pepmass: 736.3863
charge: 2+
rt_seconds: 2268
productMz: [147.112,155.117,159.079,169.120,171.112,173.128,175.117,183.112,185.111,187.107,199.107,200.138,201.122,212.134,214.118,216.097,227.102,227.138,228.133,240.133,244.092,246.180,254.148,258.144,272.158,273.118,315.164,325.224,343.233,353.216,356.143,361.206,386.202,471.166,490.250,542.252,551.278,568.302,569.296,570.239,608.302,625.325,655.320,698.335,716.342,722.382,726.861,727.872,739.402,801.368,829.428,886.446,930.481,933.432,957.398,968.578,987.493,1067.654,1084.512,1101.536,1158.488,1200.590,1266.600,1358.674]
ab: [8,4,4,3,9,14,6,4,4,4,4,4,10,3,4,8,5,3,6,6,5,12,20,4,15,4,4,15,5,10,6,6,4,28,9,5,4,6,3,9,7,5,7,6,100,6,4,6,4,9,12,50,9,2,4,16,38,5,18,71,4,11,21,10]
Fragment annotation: 147.112 [y1], 246.180 [y2], 361.206 [y3], 490.250 [y4], 716.342 [y6], 829.428 [y7], 886.446 [y8], 987.493 [y9], 1101.536 [y10], 1358.674 [y13], 171.112 [b2], 272.158 [b3], 698.335 [y6-H2O], 1084.512 [y10-NH3], 254.148 [b3-H2O], 353.216 [b4-H2O], 568.302 [b6-H2O], 569.296 [b6-NH3], 625.325 [b7-H2O], 739.402 [b8-NH3], 727.872 [p-NH3^2+], 173.128 [internal TV-CO], 183.112 [internal TV-H2O], 199.107 [internal PE-CO], 201.122 [internal TV], 214.118 [internal VN], 216.097 [internal NT], 227.102 [internal PE], 240.133 [internal GTV-H2O], 258.144 [internal GTV], 273.118 [internal NTG], 315.164 [internal TVN], 356.143 [internal PEE], 386.202 [internal NTGL], 471.166 [internal PEED], 570.239 [internal PEEDV]
Peptide call: IGTVNTGLPEEDVK [0.99]
Mods: none; Chemical formula: C63H106N16O24; Precursor error: +1.0 ppm; Share of listed intensity explained: 75%; Bonds covered: 12 of 13; Order not shown by the fragments: P9-E10

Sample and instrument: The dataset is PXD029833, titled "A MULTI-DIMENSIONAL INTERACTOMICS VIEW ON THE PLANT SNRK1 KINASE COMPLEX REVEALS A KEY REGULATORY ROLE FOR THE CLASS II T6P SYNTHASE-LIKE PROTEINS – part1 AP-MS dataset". Sample from Arabidopsis thaliana. The protease here was trypsin.